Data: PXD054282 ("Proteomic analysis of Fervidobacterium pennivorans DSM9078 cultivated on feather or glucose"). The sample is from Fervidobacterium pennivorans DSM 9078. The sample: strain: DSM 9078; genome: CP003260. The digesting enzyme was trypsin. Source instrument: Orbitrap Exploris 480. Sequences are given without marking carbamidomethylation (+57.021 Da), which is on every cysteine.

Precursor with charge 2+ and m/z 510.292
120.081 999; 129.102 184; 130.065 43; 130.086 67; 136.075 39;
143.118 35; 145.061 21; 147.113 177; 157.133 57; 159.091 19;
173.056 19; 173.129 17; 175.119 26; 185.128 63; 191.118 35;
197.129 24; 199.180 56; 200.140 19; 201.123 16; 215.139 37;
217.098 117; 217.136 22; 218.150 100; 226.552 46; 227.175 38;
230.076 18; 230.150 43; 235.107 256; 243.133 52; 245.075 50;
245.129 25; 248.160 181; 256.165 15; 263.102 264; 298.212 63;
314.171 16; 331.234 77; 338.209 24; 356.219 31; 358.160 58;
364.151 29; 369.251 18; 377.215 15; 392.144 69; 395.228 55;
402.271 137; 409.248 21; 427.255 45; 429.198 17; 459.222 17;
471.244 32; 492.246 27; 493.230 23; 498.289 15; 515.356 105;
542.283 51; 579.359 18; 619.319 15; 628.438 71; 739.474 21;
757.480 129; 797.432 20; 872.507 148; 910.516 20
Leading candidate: FDELIALAK
Confidence in the match: 99%
Mods: none | Theoretical neutral mass: 1018.5699 Da | Intensity explained: 77% | Bond coverage: 8 of 8 | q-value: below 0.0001 | Specificity: one end was not made by the enzyme
Annotation:
- 120.08: imm. F
- 129.10: y(1)-18
- 130.09: y(1)-17
- 147.11: y(1)
- 157.13: internal IA-28
- 185.13: internal IA
- 199.18: internal LI-28
- 200.14: y(2)-18
- 201.12: y(2)-17
- 215.14: internal EL-28
- 218.15: y(2)
- 227.18: internal LI
- 235.11: a(2)
- 243.13: internal EL
- 245.08: internal DE
- 256.17: internal ALA
- 263.10: b(2)
- 298.21: internal LIA
- 331.23: y(3)
- 338.21: internal ELI-18
- 356.22: internal ELI
- 358.16: internal DEL
- 364.15: a(3)
- 369.25: internal IALA
- 392.14: b(3)
- 402.27: y(4)
- 427.26: internal ELIA
- 471.24: internal DELI
- 515.36: y(5)
- 628.44: y(6)
- 739.47: y(7)-18
- 757.48: y(7)
- 872.51: y(8)